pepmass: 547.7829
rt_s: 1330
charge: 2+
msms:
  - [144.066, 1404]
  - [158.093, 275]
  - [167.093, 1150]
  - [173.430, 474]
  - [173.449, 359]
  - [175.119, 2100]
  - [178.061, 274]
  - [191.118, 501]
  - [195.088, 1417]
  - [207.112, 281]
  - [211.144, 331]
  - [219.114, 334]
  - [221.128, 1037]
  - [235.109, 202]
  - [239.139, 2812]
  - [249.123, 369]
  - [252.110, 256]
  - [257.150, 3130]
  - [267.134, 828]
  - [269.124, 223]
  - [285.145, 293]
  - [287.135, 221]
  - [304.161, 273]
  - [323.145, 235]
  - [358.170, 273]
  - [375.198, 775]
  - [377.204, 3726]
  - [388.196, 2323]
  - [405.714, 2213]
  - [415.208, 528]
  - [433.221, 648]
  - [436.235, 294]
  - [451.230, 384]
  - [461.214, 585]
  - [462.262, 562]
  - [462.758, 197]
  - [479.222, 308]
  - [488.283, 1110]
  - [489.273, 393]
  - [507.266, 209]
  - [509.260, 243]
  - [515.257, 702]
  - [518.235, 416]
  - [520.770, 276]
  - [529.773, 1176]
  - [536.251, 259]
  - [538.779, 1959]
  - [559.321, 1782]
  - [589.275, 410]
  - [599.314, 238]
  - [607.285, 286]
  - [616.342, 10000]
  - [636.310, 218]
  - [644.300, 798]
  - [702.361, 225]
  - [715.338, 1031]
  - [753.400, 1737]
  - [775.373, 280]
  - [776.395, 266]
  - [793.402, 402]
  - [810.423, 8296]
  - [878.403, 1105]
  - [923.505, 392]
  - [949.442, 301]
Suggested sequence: [Acetyl]-EIGHGALAER
How sure: 90%
Modified residues: acetylation on the N-terminus
Theoretical neutral mass: 1093.5516 Da
Precursor error: -0.3 ppm
Matched intensity: 72%
Backbone bonds with an ion: 9 of 9
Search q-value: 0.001
Protein: Polyribonucleotide nucleotidyltransferase (pnp, Q18BI4)
Protein's organism: Clostridioides difficile
Observed mass: 1093.551 Da
Peak labels: 144.066: a1+, 158.093: y1-NH3+, 167.093: GH-CO internal, 175.119: y1+, 195.088: GH internal, 252.110: GHG internal, 257.150: a2+, 267.134: b2-H2O+, 285.145: b2+, 287.135: y2-NH3+, 304.161: y2+, 323.145: GHGA internal, 358.170: y3-NH3+, 375.198: y3+, 377.204: y7++, 405.714: y8++, 451.230: a4+, 461.214: b4-H2O+, 479.222: b4+, 488.283: y4+, 518.235: b5-H2O+, 536.251: b5+, 538.779: precursor-H2O++, 559.321: y5+, 589.275: b6-H2O+, 599.314: y6-NH3+, 607.285: b6+, 616.342: y6+, 702.361: b7-H2O+, 753.400: y7+, 793.402: y8-NH3+, 810.423: y8+, 923.505: y9+

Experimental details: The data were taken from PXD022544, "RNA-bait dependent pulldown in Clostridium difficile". Species sampled: Clostridioides difficile 630. Conditions of this sample: strain: 630; material: cell lysate; extract: RNA-bait pull-down eluate (streptavidin beads). Digested with trypsin. Acquired on Orbitrap Fusion with HCD.